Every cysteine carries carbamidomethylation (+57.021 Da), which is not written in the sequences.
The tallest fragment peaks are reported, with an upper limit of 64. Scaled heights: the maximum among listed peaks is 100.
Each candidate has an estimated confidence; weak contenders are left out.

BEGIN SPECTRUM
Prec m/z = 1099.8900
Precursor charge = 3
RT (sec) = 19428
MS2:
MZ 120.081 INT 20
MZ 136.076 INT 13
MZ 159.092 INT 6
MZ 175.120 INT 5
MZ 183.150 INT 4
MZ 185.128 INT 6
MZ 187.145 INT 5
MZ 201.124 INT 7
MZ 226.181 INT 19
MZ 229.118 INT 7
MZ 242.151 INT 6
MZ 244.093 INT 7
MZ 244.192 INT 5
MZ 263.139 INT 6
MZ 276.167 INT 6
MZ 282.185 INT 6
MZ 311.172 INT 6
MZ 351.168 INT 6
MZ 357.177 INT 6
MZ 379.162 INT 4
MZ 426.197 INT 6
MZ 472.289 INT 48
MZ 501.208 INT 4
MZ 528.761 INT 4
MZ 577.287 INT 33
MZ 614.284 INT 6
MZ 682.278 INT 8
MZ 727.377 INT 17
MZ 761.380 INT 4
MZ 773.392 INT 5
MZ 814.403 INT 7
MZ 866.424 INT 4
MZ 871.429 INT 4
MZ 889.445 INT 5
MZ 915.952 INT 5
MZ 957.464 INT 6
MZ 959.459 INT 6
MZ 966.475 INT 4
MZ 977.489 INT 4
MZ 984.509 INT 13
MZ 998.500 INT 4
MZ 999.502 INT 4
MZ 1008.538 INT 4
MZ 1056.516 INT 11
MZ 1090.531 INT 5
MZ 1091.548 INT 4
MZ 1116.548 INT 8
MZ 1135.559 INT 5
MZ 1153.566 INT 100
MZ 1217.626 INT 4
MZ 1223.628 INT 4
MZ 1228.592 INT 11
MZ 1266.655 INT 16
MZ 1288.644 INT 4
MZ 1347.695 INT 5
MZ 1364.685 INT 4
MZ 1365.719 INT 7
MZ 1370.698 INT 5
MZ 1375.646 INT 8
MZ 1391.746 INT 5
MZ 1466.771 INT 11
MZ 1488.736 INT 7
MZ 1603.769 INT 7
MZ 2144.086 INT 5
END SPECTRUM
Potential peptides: {"DRNDLLSGIDEFLDQVTVLPPGEWDPSIR as its M+1 isotope": "90%"}
Chemical formula: C146H226N38O49; Matched intensity: 70%; Bond coverage: 20 of 28; Protein match: Sodium bicarbonate cotransporter 3 (SLC4A7, Q9Y6M7); Observed mass: 3296.648 Da (M+1 peak)
Identified fragments:
* 120.081 = Imm-F
* 159.092 = Imm-W
* 175.120 = y1
* 201.124 = internal-LS
* 229.118 = internal-DL
* 244.093 = internal-DQ
* 357.177 = internal-LDQ
* 472.289 = y4
* 501.208 = b4
* 528.761 = y9 2+
* 577.287 = y10 2+
* 614.284 = b5
* 727.377 = b6
* 773.392 = y6
* 814.403 = b7
* 866.424 = b15 2+
* 871.429 = b8
* 915.952 = b16 2+
* 957.464 = b17-H2O 2+
* 959.459 = y8
* 966.475 = b17 2+
* 984.509 = b9
* 1056.516 = y9
* 1135.559 = y10-H2O
* 1153.566 = y10
* 1228.592 = b11
* 1266.655 = y11
* 1347.695 = y12-H2O
* 1365.719 = y12
* 1375.646 = b12
* 1466.771 = y13
* 1488.736 = b13
* 1603.769 = b14
* 2144.086 = b19

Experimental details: The sample was prepared from Homo sapiens. Conditions of this sample: strain: RPE-1; material: cells. Cleaved with trypsin. For these spectra the fragmentation method was HCD.